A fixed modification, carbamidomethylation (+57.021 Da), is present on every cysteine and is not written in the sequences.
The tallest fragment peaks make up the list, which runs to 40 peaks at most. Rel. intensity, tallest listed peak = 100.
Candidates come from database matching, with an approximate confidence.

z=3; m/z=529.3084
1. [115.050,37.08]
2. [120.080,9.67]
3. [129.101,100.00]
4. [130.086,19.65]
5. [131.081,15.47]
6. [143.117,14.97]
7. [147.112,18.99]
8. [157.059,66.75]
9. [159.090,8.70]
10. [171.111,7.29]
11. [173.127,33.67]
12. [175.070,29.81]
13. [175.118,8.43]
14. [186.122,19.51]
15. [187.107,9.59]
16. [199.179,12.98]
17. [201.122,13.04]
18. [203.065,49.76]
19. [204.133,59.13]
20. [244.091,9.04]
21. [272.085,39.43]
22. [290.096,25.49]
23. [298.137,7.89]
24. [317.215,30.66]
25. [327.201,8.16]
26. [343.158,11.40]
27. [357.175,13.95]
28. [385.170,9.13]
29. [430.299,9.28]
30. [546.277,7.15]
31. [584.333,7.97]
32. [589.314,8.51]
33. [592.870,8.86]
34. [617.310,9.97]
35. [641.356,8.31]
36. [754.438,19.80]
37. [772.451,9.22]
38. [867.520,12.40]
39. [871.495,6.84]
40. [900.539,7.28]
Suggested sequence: SDSLIGLKENVIIGK - 99%
Elemental formula: C70H124N18O23
Monoisotopic mass: 1584.9087 Da
Bond coverage: 8 of 14
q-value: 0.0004
Protein: DNA-directed RNA polymerase subunit beta' (rpoC, Q8CJT1)
Protein's organism: Streptomyces coelicolor
Measured neutral mass: 1584.903 Da
Peaks accounted for: 129.101 y1-H2O, 130.086 y1-NH3, 143.117 internal-IG-CO, 147.112 y1, 171.111 internal-IG, 173.127 internal-SL-CO, 175.070 a2, 186.122 y2-H2O, 187.107 y2-NH3, 201.122 internal-SL, 203.065 b2, 204.133 y2, 244.091 internal-EN, 272.085 b3-H2O, 290.096 b3, 317.215 y3, 327.201 internal-NVI, 343.158 internal-ENV, 385.170 b4-H2O, 430.299 y4, 754.438 y7-H2O, 772.451 y7, 900.539 y8

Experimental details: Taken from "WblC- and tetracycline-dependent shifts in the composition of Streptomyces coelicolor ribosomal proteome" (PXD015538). Organism of origin: Streptomyces coelicolor A3(2). Conditions of this sample: strain: A3(2); material: 70S ribosome fraction; genotype: wblC deletion mutant; treatment: tetracycline; dose: 0.25 µg/ml; time: 2 h. Digest: trypsin. MS2 spectra: HCD, acquired on Q Exactive.